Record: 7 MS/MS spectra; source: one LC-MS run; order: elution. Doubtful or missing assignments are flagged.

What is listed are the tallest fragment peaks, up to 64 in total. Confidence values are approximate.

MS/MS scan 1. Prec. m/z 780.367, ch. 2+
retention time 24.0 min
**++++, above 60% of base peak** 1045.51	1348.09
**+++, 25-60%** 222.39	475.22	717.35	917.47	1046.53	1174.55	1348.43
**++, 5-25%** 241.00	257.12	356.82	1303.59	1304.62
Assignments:
475.22: y4
717.35: y6
917.47: y8
1045.51: y10
1174.55: y11
1303.59: y12
257.12: b3
Shortlist:
* AGQEEGATVEIGGE[Carbamidomethyl]R - 35%

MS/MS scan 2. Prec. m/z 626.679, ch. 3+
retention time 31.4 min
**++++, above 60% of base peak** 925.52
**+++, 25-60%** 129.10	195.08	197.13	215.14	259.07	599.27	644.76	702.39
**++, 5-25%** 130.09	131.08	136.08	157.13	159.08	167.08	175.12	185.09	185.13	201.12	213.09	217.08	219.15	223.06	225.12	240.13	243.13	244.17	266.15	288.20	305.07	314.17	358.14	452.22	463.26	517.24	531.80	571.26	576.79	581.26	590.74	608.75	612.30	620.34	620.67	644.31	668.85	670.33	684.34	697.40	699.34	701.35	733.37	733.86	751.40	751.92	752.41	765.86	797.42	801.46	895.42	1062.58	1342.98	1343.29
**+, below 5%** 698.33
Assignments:
925.52: y8
463.26: y8^2+
1062.58: y9
531.80: y9^2+
702.39: y12^2+
751.92: y13^2+
801.46: y14^2+
129.10: y1-H2O
130.09: y1-NH3
697.40: y6-NH3
259.07: b2-NH3
358.14: b3-NH3
571.26: b5-H2O
684.34: b6-H2O
797.42: b7-H2O
620.34: prec-H2O^3+
620.67: prec-NH3^3+
314.17: int VVD
Shortlist:
* QM[Oxidation]VVDILHPNRPNISK isolated at M+1 - 90%
Molecular formula: C81H137N25O24S | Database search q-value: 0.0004 | From protein: 40S ribosomal protein S24 (SMACR_06911, A0A8S8ZZP5)

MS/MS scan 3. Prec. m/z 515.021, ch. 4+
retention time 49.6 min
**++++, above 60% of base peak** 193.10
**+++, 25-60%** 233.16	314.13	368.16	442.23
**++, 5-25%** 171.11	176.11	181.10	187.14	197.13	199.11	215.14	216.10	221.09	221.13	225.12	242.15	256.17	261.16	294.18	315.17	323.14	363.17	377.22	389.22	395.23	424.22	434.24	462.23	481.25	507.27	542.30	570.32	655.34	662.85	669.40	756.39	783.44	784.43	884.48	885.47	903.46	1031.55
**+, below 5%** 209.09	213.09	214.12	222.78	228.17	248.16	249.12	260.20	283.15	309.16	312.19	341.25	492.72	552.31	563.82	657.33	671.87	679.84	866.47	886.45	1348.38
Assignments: nothing assigned
Shortlist: not identified

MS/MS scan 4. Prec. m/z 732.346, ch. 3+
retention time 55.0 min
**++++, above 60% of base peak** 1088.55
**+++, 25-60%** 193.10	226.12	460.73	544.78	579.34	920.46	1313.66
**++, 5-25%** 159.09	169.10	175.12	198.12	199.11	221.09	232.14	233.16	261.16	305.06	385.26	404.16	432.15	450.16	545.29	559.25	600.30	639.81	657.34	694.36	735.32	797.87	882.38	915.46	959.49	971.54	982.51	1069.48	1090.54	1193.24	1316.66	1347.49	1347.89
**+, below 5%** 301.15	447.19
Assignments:
175.12: y1
385.26: y3
579.34: y4
694.36: y5
920.46: y7
460.73: y7^2+
1088.55: y9
544.78: y9^2+
1313.66: y11
657.34: y11^2+
221.09: b2
450.16: b5
735.32: b7
882.38: b8
600.30: y10-NH3^2+
432.15: b5-H2O
193.10: a2
169.10: int PA
198.12: int PQ-CO
226.12: int PQ
159.09: imm. W
Shortlist:
* GYGGDVWFPQPAPEDH[Carbamidomethyl]PLR - 75%

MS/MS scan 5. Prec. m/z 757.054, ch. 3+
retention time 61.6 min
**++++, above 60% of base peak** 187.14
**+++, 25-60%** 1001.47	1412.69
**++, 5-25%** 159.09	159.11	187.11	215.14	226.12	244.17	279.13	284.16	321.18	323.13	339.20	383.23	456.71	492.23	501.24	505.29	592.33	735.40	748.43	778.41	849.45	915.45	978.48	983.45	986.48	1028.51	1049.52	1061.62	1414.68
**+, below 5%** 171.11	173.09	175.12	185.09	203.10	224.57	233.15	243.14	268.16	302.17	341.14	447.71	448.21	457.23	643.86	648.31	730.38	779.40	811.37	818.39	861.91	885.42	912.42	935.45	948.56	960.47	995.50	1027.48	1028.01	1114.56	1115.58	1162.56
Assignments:
233.15: y2
818.39: y7
915.45: y8
986.48: y9
1412.69: y13
885.42: y16^2+
1028.01: y19^2+
215.14: b2
302.17: b3
284.16: b3-H2O
383.23: b4-H2O
187.14: a2
268.16: int VAP
339.20: int APVA
Shortlist:
* TISVVDNKPETVAPVAYETTI and a sodium ion in place of a proton (+21.982 Da), position not fixed by the fragments - 40%

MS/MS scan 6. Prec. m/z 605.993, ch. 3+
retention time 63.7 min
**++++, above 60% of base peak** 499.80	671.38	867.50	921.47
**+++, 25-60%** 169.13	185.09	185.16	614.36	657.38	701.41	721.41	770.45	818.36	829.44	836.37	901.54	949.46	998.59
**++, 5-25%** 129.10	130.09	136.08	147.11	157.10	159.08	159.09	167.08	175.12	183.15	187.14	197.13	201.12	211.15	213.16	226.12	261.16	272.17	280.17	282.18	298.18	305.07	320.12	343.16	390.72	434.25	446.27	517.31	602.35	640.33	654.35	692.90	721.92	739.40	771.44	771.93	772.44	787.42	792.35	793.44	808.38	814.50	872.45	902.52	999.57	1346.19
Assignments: nothing assigned
Shortlist: unknown

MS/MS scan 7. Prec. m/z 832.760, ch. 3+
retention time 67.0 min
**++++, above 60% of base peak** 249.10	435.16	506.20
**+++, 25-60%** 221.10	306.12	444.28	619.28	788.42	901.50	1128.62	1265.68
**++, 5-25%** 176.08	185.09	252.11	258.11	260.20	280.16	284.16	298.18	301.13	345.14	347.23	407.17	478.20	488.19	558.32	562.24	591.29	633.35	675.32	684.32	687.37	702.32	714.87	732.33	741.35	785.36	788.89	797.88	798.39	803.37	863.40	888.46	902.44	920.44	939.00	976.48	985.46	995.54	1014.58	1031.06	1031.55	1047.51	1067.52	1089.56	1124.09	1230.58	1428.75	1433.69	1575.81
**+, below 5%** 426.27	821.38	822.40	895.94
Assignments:
888.46: y7
258.11: b2
702.32: b6-H2O
Shortlist:
* EQITTM[Oxidation]EVAVARVYNWDVVQK isolated at M+1 - 30%
* DLVVQYEVKLQNGLEC[Carbamidomethyl]GGAYLK - 15%
More than one sequence is compatible with the scan.

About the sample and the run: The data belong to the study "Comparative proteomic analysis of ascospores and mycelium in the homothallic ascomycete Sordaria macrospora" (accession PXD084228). The material is from Sordaria macrospora. Sample conditions: genotype: wild type; medium: SWG medium. Cleavage enzyme: trypsin. Run on Q Exactive HF, fragmented with HCD.